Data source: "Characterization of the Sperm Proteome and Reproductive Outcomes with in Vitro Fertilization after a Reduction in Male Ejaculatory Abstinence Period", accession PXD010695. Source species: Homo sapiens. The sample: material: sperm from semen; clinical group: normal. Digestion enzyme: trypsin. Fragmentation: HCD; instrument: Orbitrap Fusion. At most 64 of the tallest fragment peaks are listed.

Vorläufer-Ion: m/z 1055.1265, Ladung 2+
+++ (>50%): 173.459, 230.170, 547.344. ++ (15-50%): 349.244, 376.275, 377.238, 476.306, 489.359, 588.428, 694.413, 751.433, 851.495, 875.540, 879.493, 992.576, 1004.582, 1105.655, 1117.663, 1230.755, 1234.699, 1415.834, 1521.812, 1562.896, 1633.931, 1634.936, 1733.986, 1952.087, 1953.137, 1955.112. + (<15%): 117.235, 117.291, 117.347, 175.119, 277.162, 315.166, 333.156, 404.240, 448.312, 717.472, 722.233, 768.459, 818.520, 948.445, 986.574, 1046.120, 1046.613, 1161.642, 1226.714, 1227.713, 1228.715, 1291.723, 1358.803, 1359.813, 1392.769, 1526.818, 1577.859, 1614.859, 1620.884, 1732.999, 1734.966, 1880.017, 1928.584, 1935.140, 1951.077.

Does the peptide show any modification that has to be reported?
Yes, the peptide carries a TMT 6/10/11-plex tag on the N-terminus and a TMT 6/10/11-plex tag on K15.

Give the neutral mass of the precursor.
M = (m/z − 1.00728) × 2 = 2108.238 Da.

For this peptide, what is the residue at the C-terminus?
Lysine (K).

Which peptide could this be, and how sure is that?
{"(+229.16)-FVAFGQLIEGTEVLK(+229.16)": 0.99}

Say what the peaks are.
ion	m/z
intact tag	230.170
internal FGQ	333.156
a1	349.244
y1	376.275
b1	377.238
a2	448.312
b2	476.306
y2	489.359
b3	547.344
y3	588.428
b4	694.413
y4	717.472
b5	751.433
y5	818.520
a6	851.495
y6	875.540
b6	879.493
y7-H2O	986.574
b7	992.576
y7	1004.582
p-H2O 2+	1046.120
p-NH3 2+	1046.613
b8	1105.655
y8	1117.663
y9	1230.755
b9	1234.699
b10	1291.723
y10	1358.803
y10 isotope	1359.813
b11	1392.769
y11	1415.834
b12	1521.812
y12	1562.896
b13	1620.884
y13	1633.931
y13 isotope	1634.936
y14	1732.999

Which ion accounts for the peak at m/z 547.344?
Assignment for m/z 547.344: b3, i.e. the first 3 residues (FVA), charge 1+.

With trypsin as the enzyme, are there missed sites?
Zero missed sites.

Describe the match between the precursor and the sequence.
Calculation gives m/z 1055.1216, hence an error of +4.6 ppm.